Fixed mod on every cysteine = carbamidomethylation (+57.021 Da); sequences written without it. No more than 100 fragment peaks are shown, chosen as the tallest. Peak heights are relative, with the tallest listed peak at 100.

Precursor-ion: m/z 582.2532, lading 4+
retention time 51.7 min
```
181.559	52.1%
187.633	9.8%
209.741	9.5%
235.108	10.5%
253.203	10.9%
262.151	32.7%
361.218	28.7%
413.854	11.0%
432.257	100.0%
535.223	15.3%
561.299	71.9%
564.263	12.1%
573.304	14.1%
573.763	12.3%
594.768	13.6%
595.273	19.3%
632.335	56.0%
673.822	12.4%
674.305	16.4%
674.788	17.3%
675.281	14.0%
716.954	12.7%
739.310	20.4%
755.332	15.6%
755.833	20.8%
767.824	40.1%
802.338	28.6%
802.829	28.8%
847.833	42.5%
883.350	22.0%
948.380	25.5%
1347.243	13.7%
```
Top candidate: PKHEFSVDM(ox)TCEGCAEAVSR
Confidence: 0.90
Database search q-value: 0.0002; Protein match: Copper transport protein ATOX1 (Atox1, O08997); Neutral mass: 2324.984 Da; Order not fixed by the main ion series: P1-T10, S19-R20
Peaks accounted for:
  262.15 y2 +SR
  361.22 y3 +V
  432.26 y4 +A
  561.30 y5 +E
  632.34 y6 +A
  594.77 b10++
  674.79 b11++ +C
  739.31 b12++ +E
  767.82 b13++ +G
  847.83 b14++ +C
  883.35 b15++ +A
  235.11 int. FS
  595.27 b10++ 13C

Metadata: The material is from Mus musculus. Experimental condition: strain: immortalized bone-marrow-derived macrophages (iBMDM); material: cells; genotype: AOAH knockout; treatment: Pam3CSK4 priming then transfected Kdo2-lipid A (double stimulation); time: 6 h priming then 24 h transfection. The digest was prepared with trypsin. Instrument: LTQ Orbitrap Elite; fragmentation: HCD.